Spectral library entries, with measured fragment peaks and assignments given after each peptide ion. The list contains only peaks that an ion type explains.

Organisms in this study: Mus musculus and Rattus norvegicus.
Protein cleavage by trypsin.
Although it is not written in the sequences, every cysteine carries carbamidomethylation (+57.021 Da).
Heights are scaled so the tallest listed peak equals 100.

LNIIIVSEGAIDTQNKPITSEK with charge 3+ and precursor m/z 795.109
102.055 4 (imm(E))
129.102 9 (y1-H2O)
147.113 6 (y1)
169.097 3 (VS-H2O internal)
185.165 8 (IV-CO internal)
187.109 3 (VS internal)
199.180 11 (II-CO internal)
200.140 9 (a2)
211.107 10 (b2-NH3)
213.160 6 (IV internal)
227.175 19 (II internal)
228.134 100 (b2)
274.103 3 (SEG internal)
340.258 4 (III internal)
341.218 48 (b3)
345.139 7 (DTQ internal)
363.188 6 (y3)
426.308 4 (a4)
437.280 3 (b4-NH3)
454.304 15 (b4)
458.223 4 (IDTQ internal)
464.235 12 (y4)
567.390 3 (b5)
674.372 31 (y6)
687.372 4 (y12++)
751.392 9 (y14++)
751.893 11 (y14++ 13C)
802.470 7 (y7)
807.411 4 (y15-NH3++)
815.919 6 (y15++)
859.437 21 (y16++)
908.968 12 (y17++)
909.469 20 (y17++ 13C)
916.513 5 (y8)
965.510 15 (y18++)
1022.054 6 (y19++)
1027.529 3 (y9-NH3)
1044.560 4 (y9)
1145.610 10 (y10)
1260.636 11 (y11)
1373.713 7 (y12)
Estimated confidence: 99%

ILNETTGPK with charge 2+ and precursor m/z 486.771
129.102 30 (y1-H2O)
130.086 7 (y1-NH3)
147.113 9 (y1)
199.180 73 (a2)
227.175 13 (b2)
244.165 13 (y2)
301.188 20 (y3)
402.234 14 (y4)
503.284 19 (y5)
632.321 13 (y6)
728.357 5 (y7-H2O)
729.338 12 (y7-NH3)
746.367 100 (y7)
842.432 4 (y8-NH3)
859.451 45 (y8)
Estimated confidence: 99%